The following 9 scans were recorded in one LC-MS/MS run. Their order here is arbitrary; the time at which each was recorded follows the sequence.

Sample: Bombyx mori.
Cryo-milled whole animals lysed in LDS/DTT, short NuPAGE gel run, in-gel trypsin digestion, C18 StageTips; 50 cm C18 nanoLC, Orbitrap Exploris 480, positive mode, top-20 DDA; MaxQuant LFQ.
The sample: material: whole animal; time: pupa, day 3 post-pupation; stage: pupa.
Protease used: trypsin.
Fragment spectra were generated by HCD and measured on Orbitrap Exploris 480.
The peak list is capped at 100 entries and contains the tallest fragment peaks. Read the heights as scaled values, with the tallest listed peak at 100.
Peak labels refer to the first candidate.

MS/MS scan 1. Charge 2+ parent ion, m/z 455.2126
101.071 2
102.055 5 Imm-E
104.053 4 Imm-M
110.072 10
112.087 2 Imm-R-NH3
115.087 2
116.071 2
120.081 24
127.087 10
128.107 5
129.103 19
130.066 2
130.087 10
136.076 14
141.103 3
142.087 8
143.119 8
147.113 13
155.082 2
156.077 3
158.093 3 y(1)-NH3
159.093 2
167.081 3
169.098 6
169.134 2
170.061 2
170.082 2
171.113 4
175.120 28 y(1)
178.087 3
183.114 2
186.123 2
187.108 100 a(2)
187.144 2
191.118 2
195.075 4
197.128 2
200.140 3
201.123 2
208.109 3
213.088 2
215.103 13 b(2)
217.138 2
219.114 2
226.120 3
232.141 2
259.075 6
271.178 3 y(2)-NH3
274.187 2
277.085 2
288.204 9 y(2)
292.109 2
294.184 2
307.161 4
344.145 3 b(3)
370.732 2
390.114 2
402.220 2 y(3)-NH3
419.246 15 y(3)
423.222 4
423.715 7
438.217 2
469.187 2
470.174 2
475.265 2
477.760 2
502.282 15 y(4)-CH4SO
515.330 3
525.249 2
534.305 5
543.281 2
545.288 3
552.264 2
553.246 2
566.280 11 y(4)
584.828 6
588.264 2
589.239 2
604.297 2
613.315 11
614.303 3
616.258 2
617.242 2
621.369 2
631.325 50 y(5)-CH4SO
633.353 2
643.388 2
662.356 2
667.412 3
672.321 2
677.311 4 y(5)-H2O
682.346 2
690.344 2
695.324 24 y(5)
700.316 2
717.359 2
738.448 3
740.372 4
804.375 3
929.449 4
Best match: DVEM(+15.99)MIR (98%)
RT: 53.7 min

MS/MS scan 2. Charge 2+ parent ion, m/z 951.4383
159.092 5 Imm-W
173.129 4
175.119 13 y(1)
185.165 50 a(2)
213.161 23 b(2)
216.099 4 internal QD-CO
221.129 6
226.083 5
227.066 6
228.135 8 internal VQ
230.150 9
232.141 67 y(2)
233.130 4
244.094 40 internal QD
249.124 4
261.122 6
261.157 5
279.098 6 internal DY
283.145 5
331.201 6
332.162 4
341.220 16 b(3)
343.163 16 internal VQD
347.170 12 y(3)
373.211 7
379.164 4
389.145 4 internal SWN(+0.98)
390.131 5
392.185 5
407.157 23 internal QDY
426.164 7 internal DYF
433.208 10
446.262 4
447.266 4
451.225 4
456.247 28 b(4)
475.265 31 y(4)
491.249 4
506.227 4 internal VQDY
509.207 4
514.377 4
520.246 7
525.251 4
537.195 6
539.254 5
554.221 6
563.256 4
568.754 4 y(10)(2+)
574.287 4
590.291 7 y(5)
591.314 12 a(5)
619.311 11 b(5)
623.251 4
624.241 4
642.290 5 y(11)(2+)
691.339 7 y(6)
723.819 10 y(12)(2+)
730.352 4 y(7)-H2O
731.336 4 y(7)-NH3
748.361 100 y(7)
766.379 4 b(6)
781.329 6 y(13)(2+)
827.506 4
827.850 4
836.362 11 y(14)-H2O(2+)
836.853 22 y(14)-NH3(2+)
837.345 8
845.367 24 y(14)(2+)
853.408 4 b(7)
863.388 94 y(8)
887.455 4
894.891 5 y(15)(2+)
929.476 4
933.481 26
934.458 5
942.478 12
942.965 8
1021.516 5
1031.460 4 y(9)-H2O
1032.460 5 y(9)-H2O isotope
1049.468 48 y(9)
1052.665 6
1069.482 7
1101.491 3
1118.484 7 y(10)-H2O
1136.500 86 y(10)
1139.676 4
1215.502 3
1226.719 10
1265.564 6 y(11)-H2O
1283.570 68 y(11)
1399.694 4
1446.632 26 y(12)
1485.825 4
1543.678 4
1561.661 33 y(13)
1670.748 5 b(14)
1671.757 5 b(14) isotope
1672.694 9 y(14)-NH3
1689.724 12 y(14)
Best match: LVQDYFSWN(+0.98)GTDKDGR (99%)
RT: 82.1 min

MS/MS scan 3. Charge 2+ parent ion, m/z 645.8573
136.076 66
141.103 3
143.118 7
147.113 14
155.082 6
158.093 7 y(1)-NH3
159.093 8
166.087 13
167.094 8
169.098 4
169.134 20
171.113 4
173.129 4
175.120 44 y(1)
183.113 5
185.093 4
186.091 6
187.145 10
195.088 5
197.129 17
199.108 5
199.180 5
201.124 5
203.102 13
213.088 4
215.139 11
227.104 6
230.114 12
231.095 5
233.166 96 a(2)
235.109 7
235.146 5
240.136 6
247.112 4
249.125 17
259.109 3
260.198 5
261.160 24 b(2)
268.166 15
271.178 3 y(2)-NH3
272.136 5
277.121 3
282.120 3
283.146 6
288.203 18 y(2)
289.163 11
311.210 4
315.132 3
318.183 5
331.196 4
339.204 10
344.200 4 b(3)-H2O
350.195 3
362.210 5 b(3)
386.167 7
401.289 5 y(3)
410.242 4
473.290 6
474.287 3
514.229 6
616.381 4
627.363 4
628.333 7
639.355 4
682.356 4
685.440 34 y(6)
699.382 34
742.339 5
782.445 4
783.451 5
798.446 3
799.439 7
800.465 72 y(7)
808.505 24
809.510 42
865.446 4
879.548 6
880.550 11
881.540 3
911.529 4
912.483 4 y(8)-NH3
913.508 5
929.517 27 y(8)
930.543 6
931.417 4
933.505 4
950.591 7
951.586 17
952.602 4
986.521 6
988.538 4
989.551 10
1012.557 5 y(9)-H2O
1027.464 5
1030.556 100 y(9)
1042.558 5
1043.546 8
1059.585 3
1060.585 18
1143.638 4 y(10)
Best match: FITEN(+0.98)GNLIIR (98%)
RT: 86.2 min

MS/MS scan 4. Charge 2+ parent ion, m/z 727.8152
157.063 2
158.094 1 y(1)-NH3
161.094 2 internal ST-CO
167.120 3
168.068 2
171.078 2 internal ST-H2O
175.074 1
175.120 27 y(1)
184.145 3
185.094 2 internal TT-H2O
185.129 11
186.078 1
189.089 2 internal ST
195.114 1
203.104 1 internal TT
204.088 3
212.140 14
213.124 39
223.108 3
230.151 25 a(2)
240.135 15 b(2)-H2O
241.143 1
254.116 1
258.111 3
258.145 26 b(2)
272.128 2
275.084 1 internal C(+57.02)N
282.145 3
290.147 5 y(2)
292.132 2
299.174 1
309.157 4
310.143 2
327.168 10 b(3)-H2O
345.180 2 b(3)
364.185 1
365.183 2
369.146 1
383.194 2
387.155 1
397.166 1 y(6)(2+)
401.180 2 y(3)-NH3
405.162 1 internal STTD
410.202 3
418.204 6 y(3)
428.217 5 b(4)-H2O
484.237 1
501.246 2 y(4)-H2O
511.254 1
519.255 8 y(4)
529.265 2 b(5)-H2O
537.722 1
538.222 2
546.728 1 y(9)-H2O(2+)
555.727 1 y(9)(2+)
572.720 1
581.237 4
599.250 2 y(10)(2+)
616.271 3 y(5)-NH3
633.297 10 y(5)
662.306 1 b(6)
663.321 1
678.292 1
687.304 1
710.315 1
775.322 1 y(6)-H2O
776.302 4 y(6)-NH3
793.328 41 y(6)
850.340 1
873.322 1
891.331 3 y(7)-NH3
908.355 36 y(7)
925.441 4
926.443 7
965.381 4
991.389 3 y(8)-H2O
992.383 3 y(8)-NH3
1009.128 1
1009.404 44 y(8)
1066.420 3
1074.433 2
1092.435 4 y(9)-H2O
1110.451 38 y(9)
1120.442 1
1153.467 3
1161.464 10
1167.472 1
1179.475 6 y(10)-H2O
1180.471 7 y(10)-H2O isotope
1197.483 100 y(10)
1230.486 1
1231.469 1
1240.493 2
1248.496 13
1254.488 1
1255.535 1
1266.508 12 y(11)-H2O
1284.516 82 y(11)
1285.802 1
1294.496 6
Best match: (+57.02)-LSSTTDC(+57.02)NTQDR (85%)
RT: 21.9 min

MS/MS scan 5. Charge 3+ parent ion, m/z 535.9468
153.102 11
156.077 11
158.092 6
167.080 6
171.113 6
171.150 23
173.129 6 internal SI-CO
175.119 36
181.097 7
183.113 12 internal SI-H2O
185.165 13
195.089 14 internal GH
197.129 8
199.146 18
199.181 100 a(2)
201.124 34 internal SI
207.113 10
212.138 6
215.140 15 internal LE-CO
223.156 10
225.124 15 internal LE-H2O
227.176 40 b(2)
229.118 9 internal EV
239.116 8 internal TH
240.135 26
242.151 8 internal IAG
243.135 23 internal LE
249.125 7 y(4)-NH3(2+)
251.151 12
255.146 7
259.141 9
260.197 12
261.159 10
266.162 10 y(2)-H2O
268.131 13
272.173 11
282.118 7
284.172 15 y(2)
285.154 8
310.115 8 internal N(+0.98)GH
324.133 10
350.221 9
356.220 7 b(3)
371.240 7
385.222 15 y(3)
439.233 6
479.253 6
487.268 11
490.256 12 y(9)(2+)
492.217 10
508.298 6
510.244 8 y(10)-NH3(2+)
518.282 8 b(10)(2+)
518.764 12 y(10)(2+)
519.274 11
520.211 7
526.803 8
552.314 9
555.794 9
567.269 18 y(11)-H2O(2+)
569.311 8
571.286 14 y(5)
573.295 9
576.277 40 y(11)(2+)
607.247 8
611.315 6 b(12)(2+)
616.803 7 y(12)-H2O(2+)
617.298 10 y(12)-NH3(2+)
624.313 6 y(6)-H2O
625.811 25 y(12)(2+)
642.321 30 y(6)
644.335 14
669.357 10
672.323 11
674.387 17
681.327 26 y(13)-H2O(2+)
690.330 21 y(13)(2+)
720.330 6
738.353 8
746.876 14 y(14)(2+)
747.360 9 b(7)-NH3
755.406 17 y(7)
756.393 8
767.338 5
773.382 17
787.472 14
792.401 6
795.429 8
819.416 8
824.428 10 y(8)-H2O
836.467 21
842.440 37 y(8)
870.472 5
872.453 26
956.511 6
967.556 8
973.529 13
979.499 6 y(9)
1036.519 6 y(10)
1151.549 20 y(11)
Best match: ILEVN(+0.98)GHSIAGETHK (99%)
RT: 49.6 min

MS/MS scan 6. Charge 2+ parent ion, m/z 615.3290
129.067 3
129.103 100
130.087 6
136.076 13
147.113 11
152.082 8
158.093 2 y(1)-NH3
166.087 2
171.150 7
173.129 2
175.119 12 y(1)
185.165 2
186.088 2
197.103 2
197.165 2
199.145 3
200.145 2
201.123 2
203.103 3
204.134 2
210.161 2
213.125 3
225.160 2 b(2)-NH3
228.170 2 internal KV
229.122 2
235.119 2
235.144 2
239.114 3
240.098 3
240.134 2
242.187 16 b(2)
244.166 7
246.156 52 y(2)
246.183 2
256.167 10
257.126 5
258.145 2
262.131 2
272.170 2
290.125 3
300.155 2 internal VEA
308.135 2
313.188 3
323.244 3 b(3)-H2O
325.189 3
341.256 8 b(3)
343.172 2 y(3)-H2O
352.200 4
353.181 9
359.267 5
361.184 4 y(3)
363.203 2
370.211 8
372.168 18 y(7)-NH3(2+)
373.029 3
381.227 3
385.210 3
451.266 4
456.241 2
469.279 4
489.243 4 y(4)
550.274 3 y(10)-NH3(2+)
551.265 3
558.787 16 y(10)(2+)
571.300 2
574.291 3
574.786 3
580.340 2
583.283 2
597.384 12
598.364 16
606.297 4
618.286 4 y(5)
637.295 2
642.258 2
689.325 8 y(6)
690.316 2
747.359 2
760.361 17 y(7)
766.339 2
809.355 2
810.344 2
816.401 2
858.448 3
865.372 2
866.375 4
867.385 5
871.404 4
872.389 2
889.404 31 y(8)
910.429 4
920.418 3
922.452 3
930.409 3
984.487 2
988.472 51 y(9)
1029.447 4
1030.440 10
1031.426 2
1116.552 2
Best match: IKVEAAEQN(+0.98)AR (99%)
RT: 31.1 min

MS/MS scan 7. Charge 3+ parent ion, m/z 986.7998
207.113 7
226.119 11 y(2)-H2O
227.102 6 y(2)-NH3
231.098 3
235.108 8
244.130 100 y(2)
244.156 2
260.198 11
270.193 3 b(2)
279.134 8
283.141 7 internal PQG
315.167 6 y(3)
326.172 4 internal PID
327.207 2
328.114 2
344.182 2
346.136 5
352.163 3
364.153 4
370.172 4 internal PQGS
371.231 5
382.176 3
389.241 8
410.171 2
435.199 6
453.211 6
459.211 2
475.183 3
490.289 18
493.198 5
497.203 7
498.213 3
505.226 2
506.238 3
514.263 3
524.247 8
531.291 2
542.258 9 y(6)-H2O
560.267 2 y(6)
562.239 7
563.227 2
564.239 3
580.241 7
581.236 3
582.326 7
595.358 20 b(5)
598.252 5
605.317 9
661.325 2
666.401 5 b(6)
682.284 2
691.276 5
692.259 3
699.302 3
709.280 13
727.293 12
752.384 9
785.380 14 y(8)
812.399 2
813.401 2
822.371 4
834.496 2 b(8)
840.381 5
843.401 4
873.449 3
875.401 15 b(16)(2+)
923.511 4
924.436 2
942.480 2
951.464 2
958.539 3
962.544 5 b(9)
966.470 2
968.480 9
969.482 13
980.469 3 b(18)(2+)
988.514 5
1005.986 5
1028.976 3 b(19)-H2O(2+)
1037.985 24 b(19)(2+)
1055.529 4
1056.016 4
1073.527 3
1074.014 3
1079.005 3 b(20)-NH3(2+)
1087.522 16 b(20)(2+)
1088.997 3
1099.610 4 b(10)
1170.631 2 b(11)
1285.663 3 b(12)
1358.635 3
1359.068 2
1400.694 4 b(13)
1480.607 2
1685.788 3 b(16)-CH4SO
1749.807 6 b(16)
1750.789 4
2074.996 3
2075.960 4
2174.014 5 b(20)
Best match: RLPIDAPAQHADDSM(+15.99)DPLDVPQGSTAPQ (99%)
RT: 78.9 min

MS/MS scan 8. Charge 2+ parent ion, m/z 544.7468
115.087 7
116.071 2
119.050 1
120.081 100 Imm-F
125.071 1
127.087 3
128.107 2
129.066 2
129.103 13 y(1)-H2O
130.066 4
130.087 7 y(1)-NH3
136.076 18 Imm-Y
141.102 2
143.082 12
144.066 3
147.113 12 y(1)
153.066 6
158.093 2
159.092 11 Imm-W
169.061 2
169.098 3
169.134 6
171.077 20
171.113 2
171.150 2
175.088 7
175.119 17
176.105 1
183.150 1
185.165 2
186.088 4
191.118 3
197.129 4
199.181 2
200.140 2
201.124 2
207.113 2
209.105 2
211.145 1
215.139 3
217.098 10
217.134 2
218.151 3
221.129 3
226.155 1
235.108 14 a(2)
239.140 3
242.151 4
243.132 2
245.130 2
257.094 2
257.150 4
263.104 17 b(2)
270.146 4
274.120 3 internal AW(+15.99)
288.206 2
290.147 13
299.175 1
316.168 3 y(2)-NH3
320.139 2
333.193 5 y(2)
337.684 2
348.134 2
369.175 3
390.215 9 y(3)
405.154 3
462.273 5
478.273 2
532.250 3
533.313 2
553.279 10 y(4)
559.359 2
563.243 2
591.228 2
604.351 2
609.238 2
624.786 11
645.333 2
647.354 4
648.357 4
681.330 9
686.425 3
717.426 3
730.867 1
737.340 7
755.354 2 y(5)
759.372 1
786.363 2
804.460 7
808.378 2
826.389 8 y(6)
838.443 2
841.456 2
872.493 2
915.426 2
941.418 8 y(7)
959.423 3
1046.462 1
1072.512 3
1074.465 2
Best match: FDAW(+15.99)YGWK (90%)
RT: 80.8 min

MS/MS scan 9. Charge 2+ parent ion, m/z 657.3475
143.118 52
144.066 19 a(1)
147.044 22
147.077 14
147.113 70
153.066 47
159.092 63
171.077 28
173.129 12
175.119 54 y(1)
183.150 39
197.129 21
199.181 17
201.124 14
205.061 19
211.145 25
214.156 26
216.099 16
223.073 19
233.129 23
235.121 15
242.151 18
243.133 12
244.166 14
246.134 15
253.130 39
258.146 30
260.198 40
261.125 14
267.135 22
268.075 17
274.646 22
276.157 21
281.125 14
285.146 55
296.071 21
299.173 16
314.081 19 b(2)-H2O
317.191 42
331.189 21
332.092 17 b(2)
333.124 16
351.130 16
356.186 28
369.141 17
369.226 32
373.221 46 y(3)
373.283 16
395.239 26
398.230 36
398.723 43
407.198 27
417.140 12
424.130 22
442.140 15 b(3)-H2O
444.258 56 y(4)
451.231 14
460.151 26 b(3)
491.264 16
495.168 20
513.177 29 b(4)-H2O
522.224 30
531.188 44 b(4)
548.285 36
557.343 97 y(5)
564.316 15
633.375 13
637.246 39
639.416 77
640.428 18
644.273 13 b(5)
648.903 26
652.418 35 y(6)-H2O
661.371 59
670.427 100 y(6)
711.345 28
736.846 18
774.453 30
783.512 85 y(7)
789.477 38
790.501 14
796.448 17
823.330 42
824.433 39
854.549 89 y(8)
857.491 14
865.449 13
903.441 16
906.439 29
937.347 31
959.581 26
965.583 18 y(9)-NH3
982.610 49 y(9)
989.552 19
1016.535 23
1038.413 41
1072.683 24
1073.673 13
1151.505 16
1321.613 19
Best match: (+42.01)-EC(+57.02)QALILAPTR (90%)
RT: 86.5 min